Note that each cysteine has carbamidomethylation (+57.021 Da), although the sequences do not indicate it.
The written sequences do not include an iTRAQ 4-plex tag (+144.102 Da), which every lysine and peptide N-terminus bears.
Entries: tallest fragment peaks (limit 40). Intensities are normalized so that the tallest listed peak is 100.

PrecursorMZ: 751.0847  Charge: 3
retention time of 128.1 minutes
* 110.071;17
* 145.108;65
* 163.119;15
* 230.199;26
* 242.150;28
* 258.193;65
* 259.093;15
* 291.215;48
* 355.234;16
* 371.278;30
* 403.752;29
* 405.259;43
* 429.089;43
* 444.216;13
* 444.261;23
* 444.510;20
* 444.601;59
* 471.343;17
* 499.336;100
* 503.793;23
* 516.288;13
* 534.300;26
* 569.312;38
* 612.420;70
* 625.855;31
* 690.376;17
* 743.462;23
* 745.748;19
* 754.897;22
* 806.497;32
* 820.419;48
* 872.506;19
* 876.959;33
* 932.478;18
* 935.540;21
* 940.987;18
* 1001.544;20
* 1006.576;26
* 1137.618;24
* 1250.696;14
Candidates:
#1 LIQLMEEIMAEKENK (confidence 99%)
Theoretical neutral mass: 2250.2329 Da; Mass error: -0.3 ppm; Explained intensity: 83%; Bond coverage: 14 of 14; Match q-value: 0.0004; Source protein: Probable ATP-dependent RNA helicase DDX17 (DDX17, Q92841); Precursor neutral mass: 2250.232 Da; Order not fixed by the main ion series: none
What each peak is: 291.215 = y1 | 405.259 = y2 | 534.300 = y3 | 806.497 = y4 | 403.752 = y4 2+ | 935.540 = y5 | 1006.576 = y6 | 503.793 = y6 2+ | 1137.618 = y7 | 569.312 = y7 2+ | 1250.696 = y8 | 625.855 = y8 2+ | 690.376 = y9 2+ | 754.897 = y10 2+ | 820.419 = y11 2+ | 876.959 = y12 2+ | 940.987 = y13 2+ | 258.193 = b1 | 371.278 = b2 | 499.336 = b3 | 612.420 = b4 | 743.462 = b5 | 872.506 = b6 | 1001.544 = b7 | 516.288 = y3-H2O | 932.478 = y13-NH3 2+ | 230.199 = a1 | 471.343 = a3 | 242.150 = internal IQ | 259.093 = internal EE | 355.234 = internal IQL | 145.108 = cleaved tag

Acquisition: The sample was sourced from Homo sapiens. iTRAQ 4-plex labelled peptides from HCT116 clones, SCX fractionation, reversed-phase LC-MS/MS on LTQ Orbitrap Velos with HCD (and CID) fragmentation. Sample conditions: strain: HCT116; material: cells; health: colorectal cancer; itraq mix: metastatic clone (116, 117) vs non-metastatic parent clone (114, 115). Protease for the digest: trypsin. The mass spectrometer was LTQ Orbitrap Velos.